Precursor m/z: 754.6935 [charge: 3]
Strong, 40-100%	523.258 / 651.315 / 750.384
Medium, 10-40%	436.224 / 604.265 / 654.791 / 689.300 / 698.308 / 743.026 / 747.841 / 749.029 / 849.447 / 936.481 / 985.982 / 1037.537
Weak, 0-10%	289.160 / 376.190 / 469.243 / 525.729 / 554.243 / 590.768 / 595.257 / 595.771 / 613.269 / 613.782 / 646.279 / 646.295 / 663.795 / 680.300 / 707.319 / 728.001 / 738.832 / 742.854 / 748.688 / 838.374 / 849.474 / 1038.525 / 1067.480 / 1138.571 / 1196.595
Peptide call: [Carbamidomethyl]-EYTC[Carbamidomethyl]KVTQGTTSVVQSFNR
Certainty: 60%
Alternatives: E[Carbamidomethyl]YTC[Carbamidomethyl]KVTQGTTSVVQSFNR, 10%; EYTC[Carbamidomethyl]K[Carbamidomethyl]VTQGTTSVVQSFNR, 5%
The site of the modification is ambiguous.
Annotated peaks, assuming the first: y2+ +NR = 289.160, y3+ +F = 436.224, y4+ +S = 523.258, y5+ +Q = 651.315, y6+ +V = 750.384, y7+ +V = 849.447, y8+ +S = 936.481, y9+ +T = 1037.537, y10+ +T = 1138.571, y18++ = 1038.525, b6+ = 838.374, b8+ +TQ = 1067.480, b10++ +GT = 613.269, b11++ +T = 663.795, b12++ +S = 707.319, b8-NH3++ = 525.729, b9-NH3++ = 554.243, b10-H2O++ = 604.265, b11-H2O++ = 654.791, b12-H2O++ = 698.308, b13-H2O++ = 747.841, precursor-H2O+++ = 748.688, precursor-NH3+++ = 749.029

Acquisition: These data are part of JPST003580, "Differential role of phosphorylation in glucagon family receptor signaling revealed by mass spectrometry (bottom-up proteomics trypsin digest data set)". Source organism: Homo sapiens. FreeStyle 293-F lysates; anti-FLAG (or streptavidin) enrichment on AssayMap Bravo; reduction, alkylation, trypsin/Lys-C digest; nanoElute C18 80 min gradient on timsTOF Pro, DDA-PASEF and DIA-PASEF; Mascot search and Skyline quantification. The sample: strain: FreeStyle 293-F; material: cells; treatment: GIP (1-42); dose: 1 µM; time: 10 min. Digest: trypsin.